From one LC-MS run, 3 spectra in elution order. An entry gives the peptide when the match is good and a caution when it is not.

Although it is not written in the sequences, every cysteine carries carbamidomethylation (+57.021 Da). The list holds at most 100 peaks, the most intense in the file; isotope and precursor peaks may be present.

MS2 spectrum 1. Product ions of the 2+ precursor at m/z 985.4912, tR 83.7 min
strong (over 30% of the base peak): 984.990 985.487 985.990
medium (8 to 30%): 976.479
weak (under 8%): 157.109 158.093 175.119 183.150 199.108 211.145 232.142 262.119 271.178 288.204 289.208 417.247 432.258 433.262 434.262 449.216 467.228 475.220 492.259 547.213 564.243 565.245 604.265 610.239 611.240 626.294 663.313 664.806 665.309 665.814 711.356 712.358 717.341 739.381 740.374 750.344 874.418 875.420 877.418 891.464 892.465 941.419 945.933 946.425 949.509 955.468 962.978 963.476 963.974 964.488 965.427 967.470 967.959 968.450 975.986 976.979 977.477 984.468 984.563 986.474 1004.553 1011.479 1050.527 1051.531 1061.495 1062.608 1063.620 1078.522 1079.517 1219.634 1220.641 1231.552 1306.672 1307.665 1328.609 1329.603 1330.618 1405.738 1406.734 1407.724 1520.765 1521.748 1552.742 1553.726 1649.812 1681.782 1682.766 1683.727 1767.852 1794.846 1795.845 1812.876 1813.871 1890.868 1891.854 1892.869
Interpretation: RYEDVSGGTLPTFEELR with an M+1 precursor - 0.99
Modified residues: none
Calculated mass: 1967.9589 Da
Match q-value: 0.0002
Ions assigned:
ion	m/z
y1-H2O	157.109
y1-NH3	158.093
y1	175.119
LP-CO internal	183.150
PT internal	199.108
LP internal	211.145
y2-NH3	271.178
y2	288.204
y2 13C	289.208
y3	417.247
b3	449.216
PTFE internal	475.220
b4-NH3	547.213
b4	564.243
b4 13C	565.245
PTFEE internal	604.265
b5	663.313
b13++	712.358
b6	750.344
y7	891.464
y7 13C	892.465
b9	965.427
parent-H2O++	975.986
parent-NH3++	976.479
parent-NH3++ 13C	976.979
parent-NH3++ 13C2	977.477
parent++	984.990
parent++ 13C	985.487
parent++ 13C2	985.990
y8	1004.553
a10	1050.527
a10 13C	1051.531
b10-NH3	1061.495
b10	1078.522
b10 13C	1079.517
y11	1219.634
y11 13C	1220.641
y12	1306.672
y12 13C	1307.665
y13	1405.738
y13 13C	1406.734
y14	1520.765
b14	1552.742
y15	1649.812
b15	1681.782
b16	1794.846
b16 13C	1795.845
y16	1812.876
y16 13C	1813.871

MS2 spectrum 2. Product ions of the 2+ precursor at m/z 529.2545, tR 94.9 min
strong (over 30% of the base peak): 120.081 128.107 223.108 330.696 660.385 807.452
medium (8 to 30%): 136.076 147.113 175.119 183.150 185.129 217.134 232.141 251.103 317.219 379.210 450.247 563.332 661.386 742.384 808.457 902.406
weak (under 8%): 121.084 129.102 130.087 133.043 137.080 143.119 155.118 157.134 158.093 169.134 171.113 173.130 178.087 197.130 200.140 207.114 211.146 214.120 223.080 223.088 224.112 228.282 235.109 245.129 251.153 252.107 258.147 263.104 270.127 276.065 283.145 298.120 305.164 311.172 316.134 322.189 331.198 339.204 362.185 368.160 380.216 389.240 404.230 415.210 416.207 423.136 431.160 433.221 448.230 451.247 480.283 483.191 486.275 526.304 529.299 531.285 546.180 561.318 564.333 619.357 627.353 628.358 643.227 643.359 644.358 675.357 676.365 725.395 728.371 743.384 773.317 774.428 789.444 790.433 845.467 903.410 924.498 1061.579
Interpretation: (ac)-LCDFYGIK - 0.75
Ions assigned:
ion	m/z
Imm-F	120.081
Imm-F 13C	121.084
a1	128.107
y1-H2O	129.102
y1-NH3	130.087
Imm-C(cam)	133.043
Imm-Y	136.076
Imm-Y 13C	137.080
y1	147.113
b2-H2O	298.120
b2	316.134
y3	317.219
FYG internal	368.160
CDF internal	423.136
b3	431.160
y4	480.283
DFYG internal	483.191
y5	627.353
y5 13C	628.358
y6	742.384
y6 13C	743.384
y7	902.406
y7 13C	903.410

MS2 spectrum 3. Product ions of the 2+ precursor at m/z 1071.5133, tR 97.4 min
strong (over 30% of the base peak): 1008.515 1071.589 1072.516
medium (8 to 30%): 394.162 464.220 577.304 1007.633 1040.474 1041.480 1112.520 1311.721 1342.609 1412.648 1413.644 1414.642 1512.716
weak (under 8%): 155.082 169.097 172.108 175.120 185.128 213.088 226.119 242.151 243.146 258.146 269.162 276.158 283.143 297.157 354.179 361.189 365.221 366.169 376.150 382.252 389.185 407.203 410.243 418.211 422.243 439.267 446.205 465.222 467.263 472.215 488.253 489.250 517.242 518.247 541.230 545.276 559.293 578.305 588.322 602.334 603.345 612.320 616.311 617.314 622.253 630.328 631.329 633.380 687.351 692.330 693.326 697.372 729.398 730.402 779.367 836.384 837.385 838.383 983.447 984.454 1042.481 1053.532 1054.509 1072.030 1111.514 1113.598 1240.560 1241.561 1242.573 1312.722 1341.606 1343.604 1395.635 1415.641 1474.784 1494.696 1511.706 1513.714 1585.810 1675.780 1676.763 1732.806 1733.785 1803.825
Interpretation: LAGPAGYVATEAGFGSDIGMEK with an M+1 precursor - 0.99
Modified residues: none
Calculated mass: 2140.0147 Da
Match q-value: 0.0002
Ions assigned:
ion	m/z
b2	185.128
AGP internal	226.119
b3	242.151
y2-H2O	258.146
y2	276.158
GPAG internal	283.143
AGPA internal	297.157
y3-H2O	389.185
y3	407.203
b5	410.243
a6	439.267
y4-H2O	446.205
y4	464.220
y4 13C	465.222
b6	467.263
PAGYV internal	488.253
y5-H2O	559.293
y5	577.304
y5 13C	578.305
a7	602.334
b7-H2O	612.320
b7	630.328
b7 13C	631.329
y6	692.330
b8	729.398
b8 13C	730.402
y7	779.367
y8	836.384
y8 13C	837.385
y8 13C2	838.383
y9	983.447
y9 13C	984.454
y10	1040.474
y10 13C	1041.480
y10 13C2	1042.481
y11	1111.514
y11 13C	1112.520
y12	1240.560
y12 13C	1241.561
y12 13C2	1242.573
y13	1341.606
y13 13C	1342.609
y13 13C2	1343.604
y14-NH3	1395.635
y14	1412.648
y14 13C	1413.644
y14 13C2	1414.642
y14 13C3	1415.641
y15-NH3	1494.696
y15	1511.706
y15 13C	1512.716
y15 13C2	1513.714

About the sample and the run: The biological material was derived from Bombyx mori. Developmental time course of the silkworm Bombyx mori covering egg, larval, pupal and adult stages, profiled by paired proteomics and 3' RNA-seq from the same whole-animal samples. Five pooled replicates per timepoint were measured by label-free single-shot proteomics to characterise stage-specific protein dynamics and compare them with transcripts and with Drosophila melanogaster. Sample conditions: material: whole animal; time: pupa, day 3 post-pupation; stage: pupa. The protease used was trypsin. How were the spectra acquired? On Orbitrap Exploris 480, using HCD.